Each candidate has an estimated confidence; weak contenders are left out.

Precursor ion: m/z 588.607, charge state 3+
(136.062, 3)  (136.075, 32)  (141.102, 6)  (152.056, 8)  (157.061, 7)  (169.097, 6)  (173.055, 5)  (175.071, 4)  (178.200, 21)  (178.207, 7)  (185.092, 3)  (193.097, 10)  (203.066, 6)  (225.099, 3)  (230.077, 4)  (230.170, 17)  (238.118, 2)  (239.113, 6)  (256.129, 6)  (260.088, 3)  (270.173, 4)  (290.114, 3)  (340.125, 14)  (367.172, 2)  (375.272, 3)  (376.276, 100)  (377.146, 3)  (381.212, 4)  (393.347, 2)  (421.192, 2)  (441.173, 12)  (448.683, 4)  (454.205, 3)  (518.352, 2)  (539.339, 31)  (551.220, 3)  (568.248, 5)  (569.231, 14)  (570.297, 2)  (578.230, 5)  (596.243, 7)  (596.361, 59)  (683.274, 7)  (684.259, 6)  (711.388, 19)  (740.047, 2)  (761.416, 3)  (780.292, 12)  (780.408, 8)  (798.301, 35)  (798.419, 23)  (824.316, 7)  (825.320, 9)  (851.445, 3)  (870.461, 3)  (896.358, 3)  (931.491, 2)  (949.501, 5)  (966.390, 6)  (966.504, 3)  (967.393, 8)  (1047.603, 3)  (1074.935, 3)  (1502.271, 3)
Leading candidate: GGDGATHSDPASDGYK[TMT6plex]
Posterior probability: 99%
Formula: C70[13C]4H111N20[15N]O29; Bond coverage: 9 of 15; Observed mass: 1762.799 Da; Order not shown by the fragments: G1-D3, G4-H7, P10-A11
Annotation:
(136.062, 3)(?)  (136.075, 32)(imm Y)  (141.102, 6)(PA-CO internal)  (152.056, 8)(?)  (157.061, 7)(?)  (169.097, 6)(PA internal)  (173.055, 5)(GD internal)  (175.071, 4)(SD-CO internal)  (178.200, 21)(?)  (178.207, 7)(?)  (185.092, 3)(?)  (193.097, 10)(?)  (203.066, 6)(SD internal)  (225.099, 3)(HS internal)  (230.077, 4)(b3)  (230.170, 17)(whole tag)  (238.118, 2)(PAS-H2O internal)  (239.113, 6)(TH internal)  (256.129, 6)(PAS internal)  (260.088, 3)(SDG internal)  (270.173, 4)(y2²⁺)  (290.114, 3)(?)  (340.125, 14)(b5-H2O)  (367.172, 2)(GATH internal)  (375.272, 3)(?)  (376.276, 100)(y1)  (377.146, 3)(?)  (381.212, 4)(?)  (393.347, 2)(?)  (421.192, 2)(?)  (441.173, 12)(b6-H2O)  (448.683, 4)(?)  (454.205, 3)(?)  (518.352, 2)(?)  (539.339, 31)(y2)  (551.220, 3)(?)  (568.248, 5)(a7)  (569.231, 14)(?)  (570.297, 2)(?)  (578.230, 5)(b7-H2O)  (596.243, 7)(b7)  (596.361, 59)(y3)  (683.274, 7)(b8)  (684.259, 6)(?)  (711.388, 19)(y4)  (740.047, 2)(?)  (761.416, 3)(?)  (780.292, 12)(b9-H2O)  (780.408, 8)(y5-H2O)  (798.301, 35)(b9)  (798.419, 23)(y5)  (824.316, 7)(?)  (825.320, 9)(?)  (851.445, 3)(y6-H2O)  (870.461, 3)(?)  (896.358, 3)(?)  (931.491, 2)(?)  (949.501, 5)(?)  (966.390, 6)(b11)  (966.504, 3)(y7)  (967.393, 8)(?)  (1047.603, 3)(?)  (1074.935, 3)(?)  (1502.271, 3)(?)

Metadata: The analysed material came from Mus musculus. Sample details: run type: fraction series; material: liver; genotype: Hlcs floxed; time: 24 h fasted; tmt mix: eGFP-injected control and iCre-injected Hlcs liver knockout; fraction: 19. Proteolysis was carried out with trypsin. Run on Orbitrap Fusion Lumos, fragmented with HCD.